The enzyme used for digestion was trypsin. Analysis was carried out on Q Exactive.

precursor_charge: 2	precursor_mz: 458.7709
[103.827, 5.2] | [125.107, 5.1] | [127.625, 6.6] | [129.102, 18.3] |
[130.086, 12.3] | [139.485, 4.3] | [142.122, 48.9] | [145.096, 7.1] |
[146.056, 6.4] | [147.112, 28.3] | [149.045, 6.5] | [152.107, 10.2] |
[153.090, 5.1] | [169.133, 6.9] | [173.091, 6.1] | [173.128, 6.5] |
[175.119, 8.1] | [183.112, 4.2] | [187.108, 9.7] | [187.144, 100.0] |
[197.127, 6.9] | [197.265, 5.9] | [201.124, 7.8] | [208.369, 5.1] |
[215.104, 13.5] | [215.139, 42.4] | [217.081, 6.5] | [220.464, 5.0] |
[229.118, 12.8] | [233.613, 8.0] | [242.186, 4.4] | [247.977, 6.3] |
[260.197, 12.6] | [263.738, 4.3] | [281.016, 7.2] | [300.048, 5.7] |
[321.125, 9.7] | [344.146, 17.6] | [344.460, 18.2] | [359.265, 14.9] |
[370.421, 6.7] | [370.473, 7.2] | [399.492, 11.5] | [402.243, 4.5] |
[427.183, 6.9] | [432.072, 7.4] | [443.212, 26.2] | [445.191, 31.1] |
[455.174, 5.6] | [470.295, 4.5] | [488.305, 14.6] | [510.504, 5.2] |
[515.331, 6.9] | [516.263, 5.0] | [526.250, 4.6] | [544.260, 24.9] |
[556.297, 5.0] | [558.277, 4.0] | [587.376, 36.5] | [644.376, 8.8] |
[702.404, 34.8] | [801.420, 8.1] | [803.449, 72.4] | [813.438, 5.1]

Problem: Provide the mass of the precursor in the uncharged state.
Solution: The value is 915.527 Da, the product of (m/z − 1.00728) and 2.

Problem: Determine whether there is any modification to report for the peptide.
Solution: Modifications to report: none.

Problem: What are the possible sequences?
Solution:
* ITDVEVLK: almost certain

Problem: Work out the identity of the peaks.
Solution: 187.14 = a2; 803.45 = y7; 215.14 = b2; 587.38 = y5; 702.40 = y6; 445.19 = int TDVE; 147.11 = y1; 443.21 = int DVEV; 129.10 = y1-H2O; 344.15 = int DVE; 359.27 = y3; 488.31 = y4; 215.10 = int DV; 229.12 = int VE; 260.20 = y2; 130.09 = y1-NH3; 187.11 = int DV-CO; 201.12 = int VE-CO; 197.13 = b2-H2O; 217.08 = int TD; 470.30 = y4-H2O; 242.19 = y2-H2O; 558.28 = b5

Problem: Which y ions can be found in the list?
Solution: y1, y2, y3, y4, y5, y6 and y7.

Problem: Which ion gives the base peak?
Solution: m/z 187.144 is identified as a2, representing the first 2 residues (IT), charge 1+, minus CO.

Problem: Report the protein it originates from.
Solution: Elongation factor Ts (tsf, P0A6P3, Escherichia coli), residues 105 to 112.